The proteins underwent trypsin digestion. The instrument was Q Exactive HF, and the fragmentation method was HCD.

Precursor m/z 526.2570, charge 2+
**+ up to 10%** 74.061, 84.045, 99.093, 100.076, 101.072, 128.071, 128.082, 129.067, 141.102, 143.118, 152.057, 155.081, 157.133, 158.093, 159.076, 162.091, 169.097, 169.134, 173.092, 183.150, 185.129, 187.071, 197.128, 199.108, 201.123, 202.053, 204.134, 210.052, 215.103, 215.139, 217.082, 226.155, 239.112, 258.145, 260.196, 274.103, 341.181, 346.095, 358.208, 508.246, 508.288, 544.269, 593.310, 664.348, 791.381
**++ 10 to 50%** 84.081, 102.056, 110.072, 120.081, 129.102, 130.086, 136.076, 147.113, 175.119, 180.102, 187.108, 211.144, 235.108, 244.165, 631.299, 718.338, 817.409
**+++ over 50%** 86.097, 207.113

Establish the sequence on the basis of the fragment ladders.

With m/z 526.2570 and charge 2+, the precursor has a neutral mass of 1050.499 Da.

y-ion series, C-terminus onward, starting at 19.018 (water plus a proton):
y1 147.113: +128.095 = K
y2 244.165: +97.052 = P
y3 358.208: +114.043 = N
y 544.269: +186.061 = a gap that may be W, or A + D, or E + G (this step gives no order)
y 631.299: +87.030 = S
y 718.338: +87.039 = S
y 817.409: +99.071 = V
Spacing between the final y ion and MH+: 234.10 = a gap that may be A + Y, or F + S, or H + P (this step gives no order)

b ions: N-terminus first, starting mass one proton (1.007):
b2 235.108: +234.101 = a gap that may be A + Y, or F + S, or H + P (this step gives no order)
b 508.246: +273.138 = residues left unassigned

So far the sequence reads [234.101]VSS[186.061]NPK, with masses in place of the unread parts.

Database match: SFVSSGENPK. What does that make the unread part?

234.101 Da is SF, whose residues add up to 234.100.
186.061 Da is GE, whose residues add up to 186.064.
Peptide mass: 1050.498 Da (calculated).

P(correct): 0.99
What each peak is:
a2 207.113
b2 235.108
y1 147.113
y1-H2O 129.102
y2 244.165
y7 718.338
immonium K-NH3 84.081
y1-NH3 130.086
y8 817.409
immonium F 120.081
immonium E 102.056
y6 631.299
y2-H2O 226.155
immonium E-H2O 84.045
y3 358.208
int(SGE) 274.103
y3-NH3 341.181
y5 544.269
b5 508.246